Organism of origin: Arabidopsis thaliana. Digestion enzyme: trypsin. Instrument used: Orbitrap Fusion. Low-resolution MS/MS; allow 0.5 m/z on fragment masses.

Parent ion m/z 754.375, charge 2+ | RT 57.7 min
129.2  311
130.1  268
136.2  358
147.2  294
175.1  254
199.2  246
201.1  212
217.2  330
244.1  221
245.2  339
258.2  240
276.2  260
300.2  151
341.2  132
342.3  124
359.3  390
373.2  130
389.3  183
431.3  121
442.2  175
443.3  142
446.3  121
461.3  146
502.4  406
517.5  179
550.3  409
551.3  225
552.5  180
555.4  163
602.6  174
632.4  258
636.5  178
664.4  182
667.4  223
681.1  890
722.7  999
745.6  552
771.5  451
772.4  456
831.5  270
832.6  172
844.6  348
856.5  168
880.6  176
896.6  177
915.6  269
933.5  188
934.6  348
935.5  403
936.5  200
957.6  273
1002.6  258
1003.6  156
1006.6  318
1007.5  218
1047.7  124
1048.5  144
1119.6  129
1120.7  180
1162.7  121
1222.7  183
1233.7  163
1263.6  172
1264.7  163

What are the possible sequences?
- FPNM[Oxidation]SAGAVDLLEK - very strong

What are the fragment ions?
mz,ion
129.2,y1-H2O
147.2,y1
217.2,a2
245.2,b2
258.2,y2-H2O
276.2,y2
341.2,b3-H2O
359.3,b3
389.3,y3
502.4,y4
632.4,y12++
664.4,b6
681.1,y13++
745.6,prec-H2O++
844.6,y8
915.6,y9
1002.6,y10
1003.6,y10 isotope
1006.6,b10
1007.5,b10 isotope
1119.6,b11
1263.6,y12
1264.7,y12 isotope

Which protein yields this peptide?
Mitogen-activated protein kinase 4 (MPK4, Q39024), residues 295 to 308 (not unique: other genes encoding it, 2).

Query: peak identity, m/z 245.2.
That peak, m/z 245.2, is b2: the first 2 residues (FP), charge 1+.

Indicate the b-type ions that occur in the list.
b2, b3, b6, b10 and b11.

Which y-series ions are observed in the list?
y1, y2, y3, y4, y8, y9, y10, y12 and y13.